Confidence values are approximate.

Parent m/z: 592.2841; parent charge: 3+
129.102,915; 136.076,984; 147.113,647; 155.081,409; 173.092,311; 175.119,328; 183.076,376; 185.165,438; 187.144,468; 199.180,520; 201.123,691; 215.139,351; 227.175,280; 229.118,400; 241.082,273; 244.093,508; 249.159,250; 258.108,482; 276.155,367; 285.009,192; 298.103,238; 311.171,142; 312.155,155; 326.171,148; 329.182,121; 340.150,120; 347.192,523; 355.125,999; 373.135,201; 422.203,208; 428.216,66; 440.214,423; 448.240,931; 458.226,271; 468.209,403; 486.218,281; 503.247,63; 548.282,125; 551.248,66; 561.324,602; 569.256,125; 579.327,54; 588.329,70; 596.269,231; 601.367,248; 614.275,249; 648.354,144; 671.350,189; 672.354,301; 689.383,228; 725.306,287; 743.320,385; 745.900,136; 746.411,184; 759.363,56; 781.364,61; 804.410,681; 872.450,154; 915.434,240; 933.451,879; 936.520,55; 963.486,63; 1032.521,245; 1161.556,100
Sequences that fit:
- EADGLQEVEDQLTAEK 99%
Modified residues: none | Calculated monoisotopic mass: 1773.8269 Da | Matched intensity: 68% | Bonds covered: 12 of 15 | Protein match: Serpin domain-containing protein (LOC108633803, A0A452EAS2) | Location: 249-264 | Species: Capra hircus | Measured neutral mass: 1773.830 Da | Order not shown by the fragments: E1-G4
Assigned peaks:
| m/z | ion |
|---|---|
| 355.125 | b4-H2O |
| 448.240 | y4 |
| 129.102 | y1-H2O |
| 933.451 | y8 |
| 201.123 | internal-EV-CO |
| 804.410 | y7 |
| 147.113 | y1 |
| 561.324 | y5 |
| 347.192 | y3 |
| 244.093 | internal-DQ |
| 258.108 | internal-QE |
| 187.144 | internal-LT-CO |
| 468.209 | b5-H2O |
| 229.118 | internal-EV |
| 743.320 | b7 |
| 183.076 | b2-H2O |
| 276.155 | y2 |
| 215.139 | internal-LT |
| 173.092 | a2 |
| 672.354 | y6-NH3 |
| 725.306 | b7-H2O |
| 486.218 | b5 |
| 458.226 | y8-H2O^2 |
| 614.275 | b6 |
| 1032.521 | y9 |
| 915.434 | y8-H2O |
| 298.103 | b3-H2O |
| 596.269 | b6-H2O |
| 689.383 | y6 |
| 373.135 | b4 |
| 329.182 | y3-H2O |
| 1161.556 | y10 |
| 428.216 | internal-GLQE |

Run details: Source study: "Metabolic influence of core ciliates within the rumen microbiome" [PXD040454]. The analysed material came from Capra hircus. Rumen fluid bead-beaten in SDS/DTT lysis buffer, short SDS-PAGE clean-up, in-gel trypsin digestion, C18 ZipTip; nano-LC-MS/MS on Q Exactive HF, label-free quantification (FragPipe/MSFragger, IonQuant). Experimental condition: material: rumen fluid. The peptides result from digestion with trypsin. Source instrument: Q Exactive HF.